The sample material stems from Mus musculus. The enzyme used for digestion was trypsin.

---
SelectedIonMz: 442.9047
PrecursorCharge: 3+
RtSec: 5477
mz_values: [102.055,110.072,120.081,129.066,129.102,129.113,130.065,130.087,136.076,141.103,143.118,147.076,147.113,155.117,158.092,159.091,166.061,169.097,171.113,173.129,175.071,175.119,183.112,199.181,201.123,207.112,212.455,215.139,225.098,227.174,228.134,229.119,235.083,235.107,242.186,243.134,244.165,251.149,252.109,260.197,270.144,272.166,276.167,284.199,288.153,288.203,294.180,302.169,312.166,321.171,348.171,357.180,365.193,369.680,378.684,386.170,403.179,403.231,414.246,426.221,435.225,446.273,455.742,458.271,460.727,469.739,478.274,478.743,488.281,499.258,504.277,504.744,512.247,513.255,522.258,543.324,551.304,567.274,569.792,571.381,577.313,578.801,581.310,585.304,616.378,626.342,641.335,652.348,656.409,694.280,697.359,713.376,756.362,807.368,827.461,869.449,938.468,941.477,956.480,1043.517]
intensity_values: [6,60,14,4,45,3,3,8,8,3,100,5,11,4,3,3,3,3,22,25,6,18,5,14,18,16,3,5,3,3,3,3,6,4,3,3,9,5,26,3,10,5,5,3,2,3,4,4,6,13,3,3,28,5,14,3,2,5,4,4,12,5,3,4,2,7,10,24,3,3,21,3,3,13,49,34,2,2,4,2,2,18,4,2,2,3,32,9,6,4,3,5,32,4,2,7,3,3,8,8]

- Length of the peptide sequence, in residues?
  Residues: 12.

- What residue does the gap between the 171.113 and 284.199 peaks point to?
  Observed 113.086, residue mass 113.084, matched to leucine or isoleucine (L/I).

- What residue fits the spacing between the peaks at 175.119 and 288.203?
  Gap 113.084: leucine or isoleucine (L/I), residue mass 113.084.

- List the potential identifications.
  GLLSSLDHTS[Formyl]IR
How sure: 85%
Also possible: another sequence or form (15%)

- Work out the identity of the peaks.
  110.072 imm H, 129.113 imm R, 143.118 a2, 147.076 int SS-CO, 158.092 y1-NH3, 171.113 b2, 173.129 int LS-CO, 175.071 int SS, 175.119 y1, 183.112 int LS-H2O, 199.181 int LL-CO, 201.123 int LS, 227.174 int LL, 229.119 int LD, 270.144 int LSS-H2O, 284.199 b3, 288.153 int LSS, 288.203 y2, 312.166 y5-H2O++, 321.171 y5++, 369.680 y6-H2O++, 378.684 y6++, 403.179 int SSLD, 403.231 y3, 426.221 y7-H2O++, 435.225 y7++, 469.739 y8-H2O++, 478.743 y8++, 504.277 y4, 513.255 y9-H2O++, 522.258 y9++, 569.792 y10-H2O++, 578.801 y10++, 626.342 y11-H2O++, 641.335 y5, 756.362 y6, 869.449 y7, 938.468 y8-H2O, 956.480 y8, 1043.517 y9

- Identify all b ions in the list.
  b2 and b3.

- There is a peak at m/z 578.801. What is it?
  The signal at m/z 578.801 is annotated y10++: the last 10 residues (LSSLDHTSIR), charge 2+.

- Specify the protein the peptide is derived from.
  Cytochrome c1, heme protein, mitochondrial (Cyc1, Q9D0M3), residues 100 to 111.